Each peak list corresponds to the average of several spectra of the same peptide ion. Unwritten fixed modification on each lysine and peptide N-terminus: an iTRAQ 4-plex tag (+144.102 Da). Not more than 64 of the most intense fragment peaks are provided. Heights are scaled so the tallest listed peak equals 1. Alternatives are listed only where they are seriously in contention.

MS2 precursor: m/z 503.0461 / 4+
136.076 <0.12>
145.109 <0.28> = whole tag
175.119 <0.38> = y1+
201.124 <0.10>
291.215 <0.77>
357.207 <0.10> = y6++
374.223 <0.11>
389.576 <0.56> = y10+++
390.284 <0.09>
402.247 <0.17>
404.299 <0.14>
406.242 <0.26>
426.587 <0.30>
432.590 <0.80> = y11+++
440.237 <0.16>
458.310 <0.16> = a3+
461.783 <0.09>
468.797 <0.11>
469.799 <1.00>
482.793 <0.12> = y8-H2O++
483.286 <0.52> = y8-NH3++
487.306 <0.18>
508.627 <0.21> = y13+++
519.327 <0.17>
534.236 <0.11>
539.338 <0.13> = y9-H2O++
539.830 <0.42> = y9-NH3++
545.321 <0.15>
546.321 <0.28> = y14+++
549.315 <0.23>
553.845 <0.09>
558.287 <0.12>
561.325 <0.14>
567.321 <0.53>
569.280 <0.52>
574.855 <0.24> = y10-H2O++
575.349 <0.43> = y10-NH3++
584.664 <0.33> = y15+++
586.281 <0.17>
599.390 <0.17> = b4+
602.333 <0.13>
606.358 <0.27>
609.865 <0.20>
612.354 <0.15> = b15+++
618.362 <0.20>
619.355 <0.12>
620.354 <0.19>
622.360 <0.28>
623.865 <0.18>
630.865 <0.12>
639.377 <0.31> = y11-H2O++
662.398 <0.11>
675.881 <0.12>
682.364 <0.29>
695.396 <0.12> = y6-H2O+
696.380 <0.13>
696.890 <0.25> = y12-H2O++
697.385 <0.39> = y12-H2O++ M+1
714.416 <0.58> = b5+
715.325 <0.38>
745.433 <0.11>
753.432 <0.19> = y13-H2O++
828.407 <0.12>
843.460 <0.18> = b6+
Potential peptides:
1. IDILDEALLRPGRIDR	high, 99%
Mods: only the fixed ones
Chemical formula: C85[13C]3H153N26[15N]O26
Share of listed intensity explained: 45%
Cleavages seen: 8 of 15
Order taken from the database: A7-R10, P11-D15

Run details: Species of origin: Plasmodium falciparum. The experiment used HCD for fragmentation.